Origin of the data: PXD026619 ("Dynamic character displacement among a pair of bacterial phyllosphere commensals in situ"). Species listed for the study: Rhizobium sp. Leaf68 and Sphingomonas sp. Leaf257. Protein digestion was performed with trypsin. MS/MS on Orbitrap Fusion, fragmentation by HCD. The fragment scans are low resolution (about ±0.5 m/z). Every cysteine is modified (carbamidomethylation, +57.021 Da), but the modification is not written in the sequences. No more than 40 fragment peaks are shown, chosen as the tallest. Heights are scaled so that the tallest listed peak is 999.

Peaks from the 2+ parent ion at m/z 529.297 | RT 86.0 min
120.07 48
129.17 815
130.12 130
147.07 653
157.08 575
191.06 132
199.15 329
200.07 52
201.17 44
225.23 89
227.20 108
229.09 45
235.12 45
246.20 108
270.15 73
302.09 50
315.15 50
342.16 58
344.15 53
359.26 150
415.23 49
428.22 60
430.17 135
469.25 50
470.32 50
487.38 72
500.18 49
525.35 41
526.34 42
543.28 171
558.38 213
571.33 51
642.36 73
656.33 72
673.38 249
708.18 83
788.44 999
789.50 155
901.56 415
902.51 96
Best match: (carb)-LLDDAQLVK
Confidence in the match: 0.90
Formula: C46H80N12O16; Calculated mass: 1056.5815 Da; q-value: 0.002
Fragment annotation: 129.17: a1; 147.07: y1; 157.08: b1; 229.09: y2-17; 246.20: y2; 270.15: b2; 342.16: y3-17; 359.26: y3; 469.25: y4-18; 470.32: y4-17; 487.38: y4; 500.18: b4; 543.28: a5; 558.38: y5; 571.33: b5; 656.33: y6-17; 673.38: y6; 788.44: y7; 789.50: y7 isotope; 901.56: y8; 902.51: y8 isotope